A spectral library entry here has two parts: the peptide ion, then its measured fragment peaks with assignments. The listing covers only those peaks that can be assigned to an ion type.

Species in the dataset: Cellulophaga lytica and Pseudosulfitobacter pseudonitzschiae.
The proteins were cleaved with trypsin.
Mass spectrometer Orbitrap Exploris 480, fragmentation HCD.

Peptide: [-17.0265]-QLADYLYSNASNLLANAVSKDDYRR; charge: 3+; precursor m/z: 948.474
| 1079.046 | 100 | = y19²⁺,
| 997.506 | 71 | = y18²⁺,
| 411.187 | 66 | = b4,
| 574.252 | 45 | = b5,
| 1135.589 | 39 | = y20²⁺,
| 546.254 | 22 | = a5,
| 1070.534 | 19 | = y19-NH3²⁺,
| 953.987 | 18 | = y17²⁺,
| 861.452 | 16 | = y15²⁺,
| 687.333 | 13 | = b6,
| 136.076 | 12 | = immonium Y,
| 988.998 | 12 | = y18-NH3²⁺,
| 1217.614 | 12 | = y21²⁺ iso1,
| 296.162 | 9 | = b3,
| 896.972 | 9 | = y16²⁺,
| 1127.073 | 7 | = y20-NH3²⁺,
| 494.283 | 7 | = y3,
| 1217.104 | 6 | = y21²⁺,
| 175.120 | 6 | = y1,
| 609.305 | 5 | = y4,
| 1070.036 | 5 | = y19-H2O²⁺,
| 251.103 | 5 | = internal YS,
| 383.194 | 4 | = a4,
| 648.328 | 4 | = y11²⁺ iso1,
| 187.072 | 4 | = internal AD,
| 279.098 | 4 | = internal DY,
| 392.185 | 4 | = internal DYL,
| 647.827 | 4 | = y11²⁺
How sure: 0.99

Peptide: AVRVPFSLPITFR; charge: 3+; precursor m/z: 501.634
| 633.372 | 100 | = y5,
| 757.436 | 36 | = b7,
| 317.190 | 35 | = y5²⁺,
| 739.425 | 28 | = b7-H2O,
| 423.235 | 27 | = y3,
| 842.525 | 19 | = a8,
| 536.319 | 18 | = y4,
| 870.521 | 16 | = b8,
| 183.149 | 14 | = internal LP-CO,
| 729.441 | 9 | = a7,
| 670.403 | 7 | = b6,
| 426.282 | 7 | = b4,
| 379.221 | 5 | = b7²⁺,
| 833.490 | 5 | = y7,
| 616.348 | 5 | = y5-NH3,
| 175.119 | 4 | = y1,
| 211.144 | 4 | = internal LP,
| 262.172 | 4 | = b5²⁺,
| 406.210 | 3 | = y3-NH3,
| 327.214 | 3 | = b3,
| 217.134 | 3 | = internal PF-CO,
| 746.461 | 2 | = y6,
| 642.410 | 2 | = a6,
| 308.185 | 2 | = y5-H2O²⁺,
| 245.130 | 2 | = internal PF,
| 312.193 | 2 | = internal PIT,
| 435.763 | 2 | = b8²⁺,
| 398.286 | 2 | = a4
How sure: 0.99